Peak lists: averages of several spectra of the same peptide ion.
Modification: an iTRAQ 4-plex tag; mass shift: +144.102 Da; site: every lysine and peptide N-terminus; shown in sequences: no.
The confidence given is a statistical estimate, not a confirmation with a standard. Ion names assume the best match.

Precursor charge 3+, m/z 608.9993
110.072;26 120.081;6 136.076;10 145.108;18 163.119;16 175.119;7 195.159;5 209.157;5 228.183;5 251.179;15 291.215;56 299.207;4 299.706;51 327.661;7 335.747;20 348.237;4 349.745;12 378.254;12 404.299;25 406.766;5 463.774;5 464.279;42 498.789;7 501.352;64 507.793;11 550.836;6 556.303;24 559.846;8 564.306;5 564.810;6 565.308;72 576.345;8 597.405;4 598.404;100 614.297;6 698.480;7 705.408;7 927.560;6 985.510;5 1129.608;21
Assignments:
mz,ion
291.215,y1 +K
404.299,y2 +L
501.352,y3 +P
251.179,y3²⁺
598.404,y4 +P
299.706,y4²⁺
564.810,y10²⁺
209.157,b1²⁺ +K
614.297,b9²⁺
698.480,b4-H3PO4
349.745,b4-H3PO4²⁺
378.254,b5-H3PO4²⁺
406.766,b6-H3PO4²⁺
464.279,b7-H3PO4²⁺
507.793,b8-H3PO4²⁺
1129.608,b9-H3PO4
565.308,b9-H3PO4²⁺
576.345,p-H3PO4³⁺
145.108,whole tag
Match: KLS(ph)VGGDSDPPLK
Confidence: confident
Also possible: none
PTMs: phosphorylation on S3
Chemical formula: C69[13C]9H134N18[15N]3O26P
Explained intensity: 74%
Cleavages seen: 6 of 12
Protein match: Zinc finger CCCH domain-containing protein 11A (Zc3h11a, Q6NZF1)
Residues: 287-299
Species: Mus musculus
Residues whose order the peaks leave open: L2-S3, V4-D9

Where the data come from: The sample was prepared from Mus musculus. The spectra were recorded with HCD fragmentation.